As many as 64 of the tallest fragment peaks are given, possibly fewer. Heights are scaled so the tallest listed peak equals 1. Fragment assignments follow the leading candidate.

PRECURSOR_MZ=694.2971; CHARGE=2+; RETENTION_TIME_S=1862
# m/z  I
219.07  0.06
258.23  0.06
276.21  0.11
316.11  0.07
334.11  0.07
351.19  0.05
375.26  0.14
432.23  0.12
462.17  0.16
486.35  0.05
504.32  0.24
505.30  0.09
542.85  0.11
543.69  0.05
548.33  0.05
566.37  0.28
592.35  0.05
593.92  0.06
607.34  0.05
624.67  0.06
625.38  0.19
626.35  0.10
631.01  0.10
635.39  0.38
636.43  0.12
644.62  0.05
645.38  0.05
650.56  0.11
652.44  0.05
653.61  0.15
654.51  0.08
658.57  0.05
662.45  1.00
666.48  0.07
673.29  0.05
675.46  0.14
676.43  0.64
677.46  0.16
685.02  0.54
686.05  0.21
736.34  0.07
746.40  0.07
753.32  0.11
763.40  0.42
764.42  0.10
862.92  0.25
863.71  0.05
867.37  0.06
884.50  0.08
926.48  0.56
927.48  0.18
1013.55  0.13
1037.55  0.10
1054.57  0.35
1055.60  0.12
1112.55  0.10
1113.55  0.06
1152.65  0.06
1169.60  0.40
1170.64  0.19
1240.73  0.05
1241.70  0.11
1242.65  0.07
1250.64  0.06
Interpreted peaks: b2 (219.07), y2-H2O (258.23), y2 (276.21), b3-H2O (316.11), b3 (334.11), y3 (375.26), b4 (462.17), y4-H2O (486.35), y4 (504.32), y4 isotope (505.30), b5-H2O (607.34), b5 (625.38), b5 isotope (626.35), y5 (635.39), y5 isotope (636.43), precursor-H2O^2+ (685.02), b6-NH3 (736.34), y6-NH3 (746.40), b6 (753.32), y6 (763.40), y6 isotope (764.42), b7-NH3 (867.37), b7 (884.50), y7 (926.48), y7 isotope (927.48), b8 (1013.55), y8-NH3 (1037.55), y8 (1054.57), y8 isotope (1055.60), b9 (1112.55), b9 isotope (1113.55), y9-NH3 (1152.65), y9 (1169.60), y9 isotope (1170.64), y10 (1240.73)
Interpretation: M[+15.9949]ADQYQMEVEK
Confidence in the match: 99%
PTMs: oxidation on M1; Matched intensity: 57%; Cleavages seen: 9 of 10; Protein match: Trigger factor (tig, A0A1M6FL79); Species: Butyrivibrio fibrisolvens; Order not shown by the fragments: E10-K11

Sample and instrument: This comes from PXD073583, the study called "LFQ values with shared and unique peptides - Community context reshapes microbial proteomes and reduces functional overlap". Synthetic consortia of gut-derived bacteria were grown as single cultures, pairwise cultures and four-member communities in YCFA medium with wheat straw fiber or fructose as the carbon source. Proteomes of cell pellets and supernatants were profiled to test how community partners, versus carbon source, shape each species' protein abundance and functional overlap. The sample: medium: YCFA medium. The proteins had been digested by trypsin. Fragmentation method: CID. Fragments were measured at unit resolution, so match them within 0.5 m/z.